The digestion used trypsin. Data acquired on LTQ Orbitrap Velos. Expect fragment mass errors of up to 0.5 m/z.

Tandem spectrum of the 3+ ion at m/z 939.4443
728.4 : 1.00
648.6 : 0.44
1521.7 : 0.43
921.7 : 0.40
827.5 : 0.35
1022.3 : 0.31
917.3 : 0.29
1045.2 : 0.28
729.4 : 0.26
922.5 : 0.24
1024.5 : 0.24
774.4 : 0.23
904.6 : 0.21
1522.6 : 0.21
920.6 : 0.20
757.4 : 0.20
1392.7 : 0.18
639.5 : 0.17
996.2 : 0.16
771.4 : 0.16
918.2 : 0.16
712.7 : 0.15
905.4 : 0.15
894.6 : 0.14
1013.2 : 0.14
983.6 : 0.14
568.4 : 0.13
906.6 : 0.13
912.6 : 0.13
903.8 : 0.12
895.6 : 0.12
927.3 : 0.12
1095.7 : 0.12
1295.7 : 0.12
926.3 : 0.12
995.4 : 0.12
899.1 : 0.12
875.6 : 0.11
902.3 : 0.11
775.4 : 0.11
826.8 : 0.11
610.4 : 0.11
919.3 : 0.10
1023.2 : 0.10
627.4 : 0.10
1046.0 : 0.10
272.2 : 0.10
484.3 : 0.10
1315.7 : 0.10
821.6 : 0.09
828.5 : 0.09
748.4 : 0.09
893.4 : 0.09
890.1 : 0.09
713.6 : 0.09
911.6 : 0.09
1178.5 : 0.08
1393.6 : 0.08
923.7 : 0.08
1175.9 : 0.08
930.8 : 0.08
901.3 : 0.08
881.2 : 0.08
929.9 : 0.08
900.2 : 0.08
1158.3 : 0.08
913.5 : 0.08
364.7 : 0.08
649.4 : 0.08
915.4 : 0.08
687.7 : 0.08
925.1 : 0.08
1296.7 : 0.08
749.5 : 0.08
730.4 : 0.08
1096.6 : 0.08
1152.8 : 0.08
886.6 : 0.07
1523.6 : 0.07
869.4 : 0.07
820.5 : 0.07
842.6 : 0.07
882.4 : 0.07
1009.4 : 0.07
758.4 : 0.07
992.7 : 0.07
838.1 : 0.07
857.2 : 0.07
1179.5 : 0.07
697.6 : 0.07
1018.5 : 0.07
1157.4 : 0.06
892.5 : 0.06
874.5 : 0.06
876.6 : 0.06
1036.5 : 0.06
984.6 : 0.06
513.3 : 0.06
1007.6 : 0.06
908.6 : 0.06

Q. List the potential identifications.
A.
- AGIEAANFPFC(+57.02)TIEPNTGVVPM(+15.99)PDPR (0.99)

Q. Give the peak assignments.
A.
272.2 y2
484.3 y4
728.4 y6
364.7 y6^2
827.5 y7
983.6 y9
1295.7 y12
648.6 y12^2
1022.3 y18^2
1095.7 y19^2
1152.8 y20^2
513.3 b6
627.4 b7
774.4 b8
1018.5 b10
1178.5 b11
1392.7 b13
1521.7 b14
1045.2 b20^2
1013.2 y18-H2O^2
757.4 b8-NH3
729.4 y6 M+1
758.4 b8-NH3 M+1
775.4 b8 M+1
828.5 y7 M+1
984.6 y9 M+1
1179.5 b11 M+1
1296.7 y12 M+1
1393.6 b13 M+1
1522.6 b14 M+1

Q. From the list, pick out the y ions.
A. y2, y4, y6, y7, y9, y12, y18, y19 and y20.

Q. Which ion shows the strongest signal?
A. The signal at m/z 728.4 corresponds to y6, namely the last 6 residues (PMPDPR), charge 1+.

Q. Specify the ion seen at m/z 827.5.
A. The signal at m/z 827.5 corresponds to y7, namely the last 7 residues (VPMPDPR), charge 1+.